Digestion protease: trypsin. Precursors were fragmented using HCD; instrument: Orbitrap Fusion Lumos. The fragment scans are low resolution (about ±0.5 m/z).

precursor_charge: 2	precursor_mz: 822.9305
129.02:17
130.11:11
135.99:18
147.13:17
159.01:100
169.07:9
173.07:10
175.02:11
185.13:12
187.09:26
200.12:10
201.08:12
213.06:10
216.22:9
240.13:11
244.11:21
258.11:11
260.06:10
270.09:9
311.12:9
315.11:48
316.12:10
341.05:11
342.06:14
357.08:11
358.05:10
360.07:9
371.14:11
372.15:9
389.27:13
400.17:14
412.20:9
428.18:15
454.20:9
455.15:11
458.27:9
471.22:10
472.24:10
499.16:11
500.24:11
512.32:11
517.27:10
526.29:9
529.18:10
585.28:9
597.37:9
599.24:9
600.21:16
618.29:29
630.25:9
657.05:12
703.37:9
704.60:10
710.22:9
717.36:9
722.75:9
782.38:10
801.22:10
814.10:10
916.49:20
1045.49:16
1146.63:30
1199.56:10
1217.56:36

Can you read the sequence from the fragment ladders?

A neutral mass of 1643.846 Da follows from the precursor at m/z 822.9305 with charge 2+.

y series, read from the C-terminus, beginning at water plus a proton (19.018):
y1 147.13: +128.11 = K/Q
y2 260.06: +112.93 = L/I
y3 389.27: +129.21 = E
y4 517.27: +128.00 = K/Q
y5 618.29: +101.02 = T
y6 717.36: +99.07 = V
y8 916.49: +199.13 = a mass that would fit A + K/Q
y9 1045.49: +129.00 = E
y10 1146.63: +101.14 = T
y11 1217.56: +70.93 = A
Gap from the last y ion to MH+: 427.29 = a gap that this step does not resolve

b series, read from the N-terminus, starting from a proton (1.007):
b(n) 129.02: +128.01 = a mass that would fit K/Q, or A + G
b(n) 315.11: +186.09 = W
b(n) 428.18: +113.07 = L/I
b(n) 499.16: +70.98 = A
b(n) 600.21: +101.05 = T

Partial sequence: <gap 128.01>WLATE<gap 199.13>VT(K/Q)EL(K/Q). L is written for L/I.

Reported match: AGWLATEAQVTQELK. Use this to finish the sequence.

128.01 Da is AG, whose residues add up to 128.059.
199.13 Da is AQ, whose residues add up to 199.096.
Peptide mass: 1643.852 Da (calculated).

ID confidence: near certain
Assignments:
129.02	b2
147.13	y1
159.01	Imm-W
260.06	y2
315.11	b3
371.14	y3-H2O
389.27	y3
400.17	a4
428.18	b4
471.22	a5
499.16	b5
500.24	y4-NH3
517.27	y4
600.21	b6
618.29	y5
717.36	y6
782.38	b8-H2O
814.10	precursor-H2O++
916.49	y8
1045.49	y9
1146.63	y10
1199.56	y11-H2O
1217.56	y11